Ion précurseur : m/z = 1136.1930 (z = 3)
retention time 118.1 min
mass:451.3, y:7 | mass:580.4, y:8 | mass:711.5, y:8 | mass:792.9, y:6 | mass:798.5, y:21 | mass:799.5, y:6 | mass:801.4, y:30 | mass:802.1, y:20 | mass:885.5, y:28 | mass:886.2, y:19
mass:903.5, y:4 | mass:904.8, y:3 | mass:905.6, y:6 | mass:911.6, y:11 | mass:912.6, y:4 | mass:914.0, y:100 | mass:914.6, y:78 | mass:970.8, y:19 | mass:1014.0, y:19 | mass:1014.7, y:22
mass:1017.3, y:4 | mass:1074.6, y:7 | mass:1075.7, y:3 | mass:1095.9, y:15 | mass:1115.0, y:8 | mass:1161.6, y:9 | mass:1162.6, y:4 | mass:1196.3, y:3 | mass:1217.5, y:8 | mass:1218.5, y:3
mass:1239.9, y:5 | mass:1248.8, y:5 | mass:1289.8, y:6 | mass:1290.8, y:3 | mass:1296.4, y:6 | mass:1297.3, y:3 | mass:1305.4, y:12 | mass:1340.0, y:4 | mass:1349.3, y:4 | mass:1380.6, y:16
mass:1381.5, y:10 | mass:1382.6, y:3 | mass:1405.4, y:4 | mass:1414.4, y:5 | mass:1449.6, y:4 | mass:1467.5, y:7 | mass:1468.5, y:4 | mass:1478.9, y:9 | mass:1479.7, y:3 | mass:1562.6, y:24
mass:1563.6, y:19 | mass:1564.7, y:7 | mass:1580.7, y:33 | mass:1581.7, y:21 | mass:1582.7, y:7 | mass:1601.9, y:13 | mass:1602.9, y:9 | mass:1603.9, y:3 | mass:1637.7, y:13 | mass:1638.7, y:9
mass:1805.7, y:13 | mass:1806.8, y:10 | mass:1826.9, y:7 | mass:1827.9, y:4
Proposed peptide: NSMHVDM(+15.99)ADEAYSIGPAPSQQSYLSMEK(+304.21)
Match probability: 0.55
Competing matches: NSM(+15.99)HVDMADEAYSIGPAPSQQSYLSMEK(+304.21), 0.40
Taxon: Homo sapiens; Observed mass: 3405.557 Da
Ion assignments for the leading candidate:
  451.3 y1
  580.4 y2
  711.5 y3
  798.5 y4
  911.6 y5
  1074.6 y6
  1161.6 y7
  1289.8 y8
  1601.9 y11
  801.4 y11^2
  885.5 y13^2
  1826.9 y14
  914.0 y14^2
  970.8 y15^2
  1014.0 y16^2
  1095.9 y17^2
  1017.3 b9
  1217.5 b11
  1380.6 b12
  1467.5 b13
  1580.7 b14
  1637.7 b15
  1805.7 b17
  903.5 b17^2
  1248.8 b23^2
  1305.4 b24^2
  1478.9 b27^2
  1449.6 b13-H2O
  1562.6 b14-H2O
  799.5 y4 iso1
  912.6 y5 iso1
  1075.7 y6 iso1
  1162.6 y7 iso1
  1218.5 b11 iso1
  1290.8 y8 iso1
  1381.5 b12 iso1
  1468.5 b13 iso1
  1563.6 b14-H2O iso1
  1581.7 b14 iso1
  1602.9 y11 iso1
  1638.7 b15 iso1
  1806.8 b17 iso1
  1827.9 y14 iso1

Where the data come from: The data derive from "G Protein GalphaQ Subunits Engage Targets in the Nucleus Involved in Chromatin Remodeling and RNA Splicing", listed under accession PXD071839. Sampled organism(s): Homo sapiens. Proximity labeling screen to identify signaling partners of the G protein alpha subunit Galphaq in HEK293A cells using TurboID fused to wild-type or constitutively active (Q209L) Galphaq, with a plasma membrane-targeted TurboID-CaaX as a non-specific control, each in triplicate. Biotinylated proteins were captured by streptavidin and quantified by TMT10plex multiplexed LC-MS/MS. Digestion was done with trypsin. Instrument used: Orbitrap Fusion. Fragmentation used: CID. Expect fragment mass errors of up to 0.5 m/z.